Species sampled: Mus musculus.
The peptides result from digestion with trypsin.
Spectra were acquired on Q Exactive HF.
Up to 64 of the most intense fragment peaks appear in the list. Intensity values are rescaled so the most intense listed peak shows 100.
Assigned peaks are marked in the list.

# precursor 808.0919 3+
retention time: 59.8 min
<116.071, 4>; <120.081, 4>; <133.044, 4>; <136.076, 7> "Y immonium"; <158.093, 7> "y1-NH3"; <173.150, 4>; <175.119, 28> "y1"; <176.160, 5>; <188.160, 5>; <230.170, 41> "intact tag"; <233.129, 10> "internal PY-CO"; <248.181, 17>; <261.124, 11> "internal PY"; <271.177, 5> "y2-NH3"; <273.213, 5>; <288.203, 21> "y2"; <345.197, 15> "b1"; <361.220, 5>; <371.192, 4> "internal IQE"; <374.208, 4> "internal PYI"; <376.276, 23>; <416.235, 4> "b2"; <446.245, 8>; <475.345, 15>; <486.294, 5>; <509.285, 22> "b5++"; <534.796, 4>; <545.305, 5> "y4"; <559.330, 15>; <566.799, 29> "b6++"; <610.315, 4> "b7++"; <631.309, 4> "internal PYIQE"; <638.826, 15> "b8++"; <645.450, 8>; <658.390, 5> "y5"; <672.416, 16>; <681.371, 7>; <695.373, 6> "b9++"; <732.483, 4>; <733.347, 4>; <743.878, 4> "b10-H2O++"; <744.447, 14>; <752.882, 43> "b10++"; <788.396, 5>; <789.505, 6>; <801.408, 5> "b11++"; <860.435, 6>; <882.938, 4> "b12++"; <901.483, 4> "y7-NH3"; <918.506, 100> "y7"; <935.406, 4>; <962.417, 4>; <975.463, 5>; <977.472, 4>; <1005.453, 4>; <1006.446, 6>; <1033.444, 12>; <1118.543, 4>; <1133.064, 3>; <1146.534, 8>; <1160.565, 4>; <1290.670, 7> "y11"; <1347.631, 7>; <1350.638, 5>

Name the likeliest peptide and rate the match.
(+229.16)-DAK(+229.16)EDDSGLDPYIQELR
ID confidence: 0.99
Next best: none

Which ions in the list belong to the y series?
y1, y2, y4, y5, y7 and y11.

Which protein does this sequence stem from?
Uroporphyrinogen-III synthase (Uros, P51163), residues 8 to 24.